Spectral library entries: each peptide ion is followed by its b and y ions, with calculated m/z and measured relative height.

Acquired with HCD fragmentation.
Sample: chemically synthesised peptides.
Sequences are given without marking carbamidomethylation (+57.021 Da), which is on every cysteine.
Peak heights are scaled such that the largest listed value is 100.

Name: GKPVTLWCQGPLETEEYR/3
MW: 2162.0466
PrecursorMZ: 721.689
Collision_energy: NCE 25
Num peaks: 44
175.119 8 y1
186.124 56 b2
242.150 1 b5 2+
283.176 2 b3
338.182 22 y2
349.161 4 y5 2+
382.245 20 b4
391.732 3 b7 2+
413.682 1 y6 2+
467.225 17 y3
470.225 1 y7 2+
471.747 6 b8 2+
483.293 13 b5
518.751 93 y8 2+
535.776 6 b9 2+
547.262 46 y9 2+
564.287 16 b10 2+
596.267 30 y4
596.377 33 b6
611.291 13 y10 2+
612.813 5 b11 2+
669.355 7 b12 2+
691.306 38 y11 2+
697.315 100 y5
733.877 11 b13 2+
782.456 28 b7
784.346 25 y12 2+
826.358 84 y6
840.888 8 y13 2+
891.412 9 y14 2+
913.443 4 b16 2+
939.442 28 y7
942.487 16 b8
989.472 42 y16 2+
1036.495 79 y8
1053.520 2 y17 2+
1070.545 24 b9
1093.516 77 y9
1127.567 35 b10
1221.575 17 y10
1337.703 3 b12
1381.605 7 y11
1466.746 1 b13
1567.685 3 y12

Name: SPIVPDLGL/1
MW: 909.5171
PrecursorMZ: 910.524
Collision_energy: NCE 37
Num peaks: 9
132.102 3 y1
185.092 62 b2
189.123 10 y2
298.176 100 b3
302.207 11 y3
397.245 19 b4
417.234 2 y4
514.287 27 y5
613.356 4 y6

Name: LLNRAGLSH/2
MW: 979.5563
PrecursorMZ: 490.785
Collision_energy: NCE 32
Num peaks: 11
156.077 100 y1
227.175 4 b2
243.109 9 y2
434.243 5 y8 2+
484.251 1 y5
497.319 2 b4
625.378 3 b6
738.462 10 b7
754.395 8 y7
825.494 17 b8
867.480 5 y8

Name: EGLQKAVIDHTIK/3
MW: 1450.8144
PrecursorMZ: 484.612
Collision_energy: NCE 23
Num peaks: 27
147.113 21 y1
187.071 4 b2
249.655 20 y4 2+
260.197 3 y2
300.155 2 b3
307.169 7 y5 2+
314.177 3 b6 2+
361.245 10 y3
363.711 44 y6 2+
413.245 7 y7 2+
428.214 2 b4
448.764 16 y8 2+
477.766 2 b9 2+
498.303 24 y4
512.811 30 y9 2+
546.296 9 b10 2+
556.309 3 b5
576.840 15 y10 2+
596.820 4 b11 2+
613.330 70 y5
627.346 15 b6
633.382 26 y11 2+
653.362 17 b12 2+
661.893 30 y12 2+
726.414 100 y6
825.483 10 y7
896.520 3 y8

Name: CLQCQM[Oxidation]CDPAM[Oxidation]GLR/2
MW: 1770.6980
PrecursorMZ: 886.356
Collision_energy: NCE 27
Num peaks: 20
175.119 21 y1
274.122 31 b2
345.224 30 y3
402.181 44 b3
492.260 18 y4
562.211 10 b4
660.350 100 y6
685.770 15 y11 2+
690.270 11 b5
749.799 30 y12 2+
775.377 23 y7
806.341 6 y13 2+
837.305 10 b6
935.407 32 y8
1082.443 35 y9
1112.363 20 b8
1210.501 19 y10
1280.453 5 b10
1370.532 52 y11
1498.591 12 y12

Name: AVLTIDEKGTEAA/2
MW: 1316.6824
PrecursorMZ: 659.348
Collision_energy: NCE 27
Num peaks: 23
161.092 30 y2
171.113 91 b2
284.197 45 b3
290.135 4 y3
385.245 39 b4
448.204 2 y5
467.230 6 y9 2+
498.329 6 b5
514.785 2 b10 2+
517.754 5 y10 2+
574.296 24 y11 2+
576.299 12 y6
579.306 13 b11 2+
613.356 4 b6
614.825 10 b12 2+
705.341 23 y7
742.398 2 b7
820.368 91 y8
933.452 72 y9
1028.562 7 b10
1034.500 100 y10
1147.584 41 y11
1157.605 19 b11

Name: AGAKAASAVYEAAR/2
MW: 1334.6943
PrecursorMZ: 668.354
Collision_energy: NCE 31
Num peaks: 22
129.066 2 b2
175.119 10 y1
200.103 4 b3
317.193 11 y3
328.198 22 b4
399.235 42 b5
446.236 4 y4
470.272 23 b6
557.304 5 b7
568.807 35 y11 2+
604.325 14 y12 2+
609.299 13 y5
628.341 7 b8
632.836 8 y13 2+
708.367 20 y6
727.410 8 b9
779.405 22 y7
866.437 63 y8
890.473 3 b10
937.474 86 y9
1008.511 100 y10
1019.516 3 b11

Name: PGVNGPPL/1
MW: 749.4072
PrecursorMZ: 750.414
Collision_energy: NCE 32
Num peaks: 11
155.081 15 b2
229.155 18 y2
254.150 9 b3
326.207 100 y3
368.193 23 b4
383.229 10 y4
425.214 11 b5
497.272 4 y5
522.267 12 b6
619.320 2 b7
653.362 1 y7